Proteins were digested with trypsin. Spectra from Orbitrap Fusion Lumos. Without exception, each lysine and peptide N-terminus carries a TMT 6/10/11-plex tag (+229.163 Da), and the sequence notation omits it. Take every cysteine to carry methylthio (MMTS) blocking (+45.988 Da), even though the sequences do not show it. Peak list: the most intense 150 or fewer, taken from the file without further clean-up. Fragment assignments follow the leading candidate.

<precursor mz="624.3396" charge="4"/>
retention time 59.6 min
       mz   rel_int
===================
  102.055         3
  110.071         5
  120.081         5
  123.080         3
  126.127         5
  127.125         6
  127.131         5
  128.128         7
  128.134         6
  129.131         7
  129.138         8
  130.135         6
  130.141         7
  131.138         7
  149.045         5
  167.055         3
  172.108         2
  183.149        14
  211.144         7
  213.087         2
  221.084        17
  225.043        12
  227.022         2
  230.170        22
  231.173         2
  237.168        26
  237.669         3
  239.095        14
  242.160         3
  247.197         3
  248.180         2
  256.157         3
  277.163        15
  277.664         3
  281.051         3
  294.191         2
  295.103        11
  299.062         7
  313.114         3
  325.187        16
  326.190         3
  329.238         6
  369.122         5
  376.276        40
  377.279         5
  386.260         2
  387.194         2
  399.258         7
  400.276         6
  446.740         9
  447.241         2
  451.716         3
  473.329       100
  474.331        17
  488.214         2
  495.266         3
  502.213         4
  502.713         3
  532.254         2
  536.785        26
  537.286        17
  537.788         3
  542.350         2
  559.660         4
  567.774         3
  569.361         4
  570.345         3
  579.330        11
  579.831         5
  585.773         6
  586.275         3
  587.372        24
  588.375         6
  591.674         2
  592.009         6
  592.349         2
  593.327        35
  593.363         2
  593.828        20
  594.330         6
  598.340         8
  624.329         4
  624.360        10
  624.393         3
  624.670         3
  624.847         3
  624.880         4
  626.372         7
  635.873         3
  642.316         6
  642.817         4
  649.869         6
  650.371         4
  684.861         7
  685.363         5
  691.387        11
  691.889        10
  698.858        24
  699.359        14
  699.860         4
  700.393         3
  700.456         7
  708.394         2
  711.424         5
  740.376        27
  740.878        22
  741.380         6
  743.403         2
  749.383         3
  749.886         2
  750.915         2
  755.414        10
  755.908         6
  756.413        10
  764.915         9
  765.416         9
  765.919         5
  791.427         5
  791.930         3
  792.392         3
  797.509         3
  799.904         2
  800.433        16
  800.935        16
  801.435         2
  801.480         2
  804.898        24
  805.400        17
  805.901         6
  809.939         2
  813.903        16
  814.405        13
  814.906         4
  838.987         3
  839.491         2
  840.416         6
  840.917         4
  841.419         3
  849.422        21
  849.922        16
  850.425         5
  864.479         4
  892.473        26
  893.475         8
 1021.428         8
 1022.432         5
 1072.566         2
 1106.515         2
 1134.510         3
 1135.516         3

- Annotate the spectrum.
  376.276: y1 +K
473.329: y2 +P
237.168: y2++
587.372: y3 +N
294.191: y3++
700.456: y4 +L
797.509: y5 +P
399.258: y5++
329.238: b1 +V
400.276: b2 +A
626.372: b4 +PE
755.414: b5 +E
892.473: b6 +H
446.740: b6++
495.266: b7++ +P
585.773: b8++ +T(+79.97)
642.316: b9++ +L
698.858: b10++ +L
749.383: b11++ +T
813.903: b12++ +E
849.422: b13++ +A
569.361: y3-H2O
570.345: y3-NH3
1072.566: b8-H3PO4
536.785: b8-H3PO4++
593.327: b9-H3PO4++
649.869: b10-H3PO4++
700.393: b11-H3PO4++
740.376: b11-H2O++
764.915: b12-H3PO4++
804.898: b12-H2O++
800.433: b13-H3PO4++
840.416: b13-H2O++
864.479: a6
183.149: int. PL-CO
211.144: int. PL
295.103: int. T(+79.97)L
325.187: int. PLN
102.055: imm E
110.071: imm H
230.170: intact tag
126.127: reporter
127.125: reporter
127.131: reporter
128.128: reporter
128.134: reporter
129.131: reporter
129.138: reporter
130.135: reporter
130.141: reporter
131.138: reporter
231.173: intact tag iso1
237.669: y2++ iso1
326.190: int. PLN iso1
377.279: y1 iso1
447.241: b6++ iso1
474.331: y2 iso1
537.286: b8-H3PO4++ iso1
537.788: b8-H3PO4++ iso2
586.275: b8++ iso1
588.375: y3 iso1
593.828: b9-H3PO4++ iso1
594.330: b9-H3PO4++ iso2
642.817: b9++ iso1
650.371: b10-H3PO4++ iso1
699.359: b10++ iso1
699.860: b10++ iso2
740.878: b11-H2O++ iso1
741.380: b11-H2O++ iso2
749.886: b11++ iso1
756.413: b5 iso1
765.416: b12-H3PO4++ iso1
765.919: b12-H3PO4++ iso2
800.935: b13-H3PO4++ iso1
801.435: b13-H3PO4++ iso2
805.400: b12-H2O++ iso1
805.901: b12-H2O++ iso2
814.405: b12++ iso1
814.906: b12++ iso2
840.917: b13-H2O++ iso1
841.419: b13-H2O++ iso2
849.922: b13++ iso1
850.425: b13++ iso2
893.475: b6 iso1

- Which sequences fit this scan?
  VAPEEHPT(+79.97)LLTEAPLNPK 99%

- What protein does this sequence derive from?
  Actin, alpha skeletal muscle (Acta1, P68134), residues 98 to 115; number of other genes with the same peptide: 4.

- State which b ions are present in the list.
  b1, b2, b4, b5, b6, b7, b8, b9, b10, b11, b12 and b13.